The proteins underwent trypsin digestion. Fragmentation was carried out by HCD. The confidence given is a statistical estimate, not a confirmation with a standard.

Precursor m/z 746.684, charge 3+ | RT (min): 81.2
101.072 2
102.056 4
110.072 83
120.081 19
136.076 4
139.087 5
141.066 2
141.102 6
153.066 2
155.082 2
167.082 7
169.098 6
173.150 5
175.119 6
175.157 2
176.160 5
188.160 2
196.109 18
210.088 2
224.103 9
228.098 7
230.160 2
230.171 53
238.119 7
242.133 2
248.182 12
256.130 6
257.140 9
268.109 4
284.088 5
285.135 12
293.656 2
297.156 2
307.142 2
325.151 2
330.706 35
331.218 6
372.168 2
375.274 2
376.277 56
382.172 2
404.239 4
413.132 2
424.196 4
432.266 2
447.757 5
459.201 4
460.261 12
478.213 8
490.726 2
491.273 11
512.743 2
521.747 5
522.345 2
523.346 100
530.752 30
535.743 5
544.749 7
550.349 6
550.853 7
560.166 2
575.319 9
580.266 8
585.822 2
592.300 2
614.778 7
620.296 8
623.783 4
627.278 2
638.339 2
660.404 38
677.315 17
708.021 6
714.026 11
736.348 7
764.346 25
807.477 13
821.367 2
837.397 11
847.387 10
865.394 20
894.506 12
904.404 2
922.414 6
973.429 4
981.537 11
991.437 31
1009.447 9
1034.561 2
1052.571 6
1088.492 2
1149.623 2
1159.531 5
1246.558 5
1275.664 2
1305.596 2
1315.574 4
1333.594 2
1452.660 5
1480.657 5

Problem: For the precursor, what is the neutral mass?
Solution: It is 2237.030 Da, since (m/z − 1.00728) × 3 gives that value.

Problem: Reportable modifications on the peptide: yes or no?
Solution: Affirmative: a TMT 6/10/11-plex tag on the N-terminus, carbamidomethylation on C3, phosphorylation on S8 and a TMT 6/10/11-plex tag on K16.

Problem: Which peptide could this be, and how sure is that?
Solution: (tmt)-TEC(cam)GSTGS(ph)PASSFHFK(tmt)
ID confidence: 99%

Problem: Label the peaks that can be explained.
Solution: y1 at 376.277, y2 at 523.346, y3 at 660.404, y3(2+) at 330.706, y4 at 807.477, y4(2+) at 404.239, y5 at 894.506, y5(2+) at 447.757, y6 at 981.537, y6(2+) at 491.273, y7 at 1052.571, y8 at 1149.623, y8(2+) at 575.319, b1 at 331.218, b2 at 460.261, b3 at 620.296, b4 at 677.315, b5 at 764.346, b6 at 865.394, b7 at 922.414, y7-18 at 1034.561, y10-98 at 1275.664, y10-98(2+) at 638.339, b6-18 at 847.387, b7-18 at 904.404, b8-98 at 991.437, b9-98 at 1088.492, b10-98 at 1159.531, b11-98 at 1246.558, b12-98 at 1333.594, b13-98 at 1480.657, a2 at 432.266, a3 at 592.300, a5 at 736.348, a6 at 837.397, parent-98(3+) at 714.026, internal PA-28 at 141.102, internal PA at 169.098, internal PAS-18 at 238.119, internal PAS at 256.130, internal FH-28 at 257.140, internal FH at 285.135, internal SFH at 372.168, internal SSFH at 459.201, immonium E at 102.056, immonium H at 110.072, immonium F at 120.081, cleaved tag at 230.171

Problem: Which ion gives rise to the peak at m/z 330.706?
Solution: At m/z 330.706 the ion is y3(2+), which denotes the last 3 residues (HFK), charge 2+.

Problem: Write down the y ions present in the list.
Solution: y1, y2, y3, y4, y5, y6, y7 and y8.

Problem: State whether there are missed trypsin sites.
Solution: Zero missed sites.

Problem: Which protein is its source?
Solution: Eukaryotic elongation factor 2 kinase (Eef2k, O08796), residues 66 to 81.